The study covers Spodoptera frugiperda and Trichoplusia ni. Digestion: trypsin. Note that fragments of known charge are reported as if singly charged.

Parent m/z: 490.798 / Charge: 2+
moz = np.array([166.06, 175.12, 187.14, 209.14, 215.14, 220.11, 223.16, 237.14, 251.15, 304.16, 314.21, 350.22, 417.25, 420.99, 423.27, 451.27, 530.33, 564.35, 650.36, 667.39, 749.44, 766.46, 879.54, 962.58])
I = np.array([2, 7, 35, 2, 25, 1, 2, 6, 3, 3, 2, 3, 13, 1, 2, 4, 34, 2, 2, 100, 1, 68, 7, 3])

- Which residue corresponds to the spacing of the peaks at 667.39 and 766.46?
  The step is 99.07; valine (V) has residue mass 99.07 and matches it.

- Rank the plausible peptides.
  1. TLVHLLER [secure]

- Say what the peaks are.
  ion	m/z
y5+	667.39
y6+	766.46
a2+	187.14
y4+	530.33
b2+	215.14
y3+	417.25
y1+	175.12
y7+	879.54
internal VH	237.14
b4+	451.27
internal HL	251.15
internal LVH	350.22
y2+	304.16
b5+	564.35
y5-NH3+	650.36
a4+	423.27
internal HL-CO	223.16
internal VH-CO	209.14
b3+	314.21
y6-NH3+	749.44

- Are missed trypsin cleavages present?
  No, none.

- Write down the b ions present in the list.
  b2, b3, b4 and b5.

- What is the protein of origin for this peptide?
  V-type proton ATPase subunit H isoform X1 (LOC118271665, A0A9R0D7N0, Spodoptera frugiperda), residues 451 to 458 (other genes whose proteins hold it: 2).

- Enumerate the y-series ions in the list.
  y1, y2, y3, y4, y5, y6 and y7.